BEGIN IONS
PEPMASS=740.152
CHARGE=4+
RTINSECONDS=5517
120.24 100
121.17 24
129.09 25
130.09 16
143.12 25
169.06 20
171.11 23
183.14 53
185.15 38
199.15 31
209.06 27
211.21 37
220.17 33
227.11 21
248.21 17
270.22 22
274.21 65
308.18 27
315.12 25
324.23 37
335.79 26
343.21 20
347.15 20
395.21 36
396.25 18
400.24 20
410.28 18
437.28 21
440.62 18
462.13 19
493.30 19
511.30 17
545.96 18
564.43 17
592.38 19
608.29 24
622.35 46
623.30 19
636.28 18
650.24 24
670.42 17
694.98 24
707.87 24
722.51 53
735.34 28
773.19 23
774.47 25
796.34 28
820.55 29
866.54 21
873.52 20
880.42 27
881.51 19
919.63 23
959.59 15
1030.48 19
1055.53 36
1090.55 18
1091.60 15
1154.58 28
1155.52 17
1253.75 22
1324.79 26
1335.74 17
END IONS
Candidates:
1. LPLLILHSPTDNTVGIENASHIFQTAR [0.90]
Modified residues: none | Chemical formula: C132H213N37O40 | Monoisotopic mass: 2956.5771 Da | Explained intensity: 27% | Bond coverage: 9 of 26 | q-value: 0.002 | Protein match: Hydrolase of the alpha/beta superfamily protein (MSMEG_6597, A0R6M1) | Location: 188-214 | Species: Mycolicibacterium smegmatis | Precursor neutral mass: 2956.579 Da | Stretches of unproven order: L1-P2, I5-V14, G15-N18, S20-H21, F23-Q24, T25-R27
Fragment annotation: 120.24 (imm(F)), 183.14 (a_2), 722.51 (y_13^2+), 622.35 (y_5), 211.21 (b_2), 324.23 (b_3), 735.34 (y_6), 437.28 (b_4), 347.15 (y_3), 623.30 (y_5 iso1), 1030.48 (y_9), 959.59 (y_8)

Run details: The sample originates from Mycolicibacterium smegmatis. Experimental condition: material: whole cells; medium: Middlebrook 7H9; time: mid-exponential phase (OD600 0.8); genotype: nagA deletion mutant. For digestion, trypsin was used. The instrument in this experiment was Orbitrap Fusion. MS2 resolution: low (0.5 m/z tolerance).